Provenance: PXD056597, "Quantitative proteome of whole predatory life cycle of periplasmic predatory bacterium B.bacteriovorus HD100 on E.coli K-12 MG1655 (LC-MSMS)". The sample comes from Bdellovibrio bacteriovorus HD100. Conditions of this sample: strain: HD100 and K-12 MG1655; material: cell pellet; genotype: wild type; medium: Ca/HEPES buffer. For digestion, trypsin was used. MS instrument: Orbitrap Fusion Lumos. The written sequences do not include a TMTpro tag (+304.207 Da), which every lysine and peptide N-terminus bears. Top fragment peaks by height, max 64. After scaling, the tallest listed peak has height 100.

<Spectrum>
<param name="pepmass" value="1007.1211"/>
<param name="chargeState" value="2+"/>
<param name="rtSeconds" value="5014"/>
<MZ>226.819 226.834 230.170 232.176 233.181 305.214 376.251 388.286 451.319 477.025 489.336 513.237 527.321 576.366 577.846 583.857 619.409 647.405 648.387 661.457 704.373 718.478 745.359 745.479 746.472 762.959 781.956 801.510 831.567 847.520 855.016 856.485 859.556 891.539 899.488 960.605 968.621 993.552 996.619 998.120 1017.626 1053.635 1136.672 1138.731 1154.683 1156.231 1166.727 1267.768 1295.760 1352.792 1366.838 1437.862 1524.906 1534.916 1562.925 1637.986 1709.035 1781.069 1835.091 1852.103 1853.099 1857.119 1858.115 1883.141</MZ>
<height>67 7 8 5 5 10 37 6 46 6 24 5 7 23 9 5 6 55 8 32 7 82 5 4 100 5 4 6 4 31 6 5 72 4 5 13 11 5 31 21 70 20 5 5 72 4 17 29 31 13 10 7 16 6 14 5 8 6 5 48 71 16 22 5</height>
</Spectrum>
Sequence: AISAVIHGLEGPIK
Reliability: almost certain
Runners-up: nothing close
Modifications: only the fixed ones; Elemental formula: C80[13C]14H159N19[15N]4O24; Precursor mass error: -0.1 ppm; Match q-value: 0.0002; Organism: Bdellovibrio bacteriovorus; Precursor neutral mass: 2012.228 Da
Fragment matches:
* 305.214 = tag ion
* 376.251 = b1
* 451.319 = y1
* 489.336 = b2
* 527.321 = b8++
* 576.366 = b3
* 577.846 = y8++
* 619.409 = a4
* 647.405 = b4
* 648.387 = b10++
* 661.457 = y3
* 718.478 = y4
* 746.472 = b5
* 762.959 = y12++
* 781.956 = b13++
* 831.567 = a6
* 847.520 = y5
* 859.556 = b6
* 960.605 = y6
* 968.621 = a7
* 996.619 = b7
* 998.120 = precursor-H2O++
* 1017.626 = y7
* 1053.635 = b8
* 1136.672 = y8-H2O
* 1138.731 = a9
* 1154.683 = y8
* 1166.727 = b9
* 1267.768 = y9
* 1295.760 = b10
* 1352.792 = b11
* 1366.838 = y10
* 1437.862 = y11
* 1524.906 = y12
* 1562.925 = b13
* 1637.986 = y13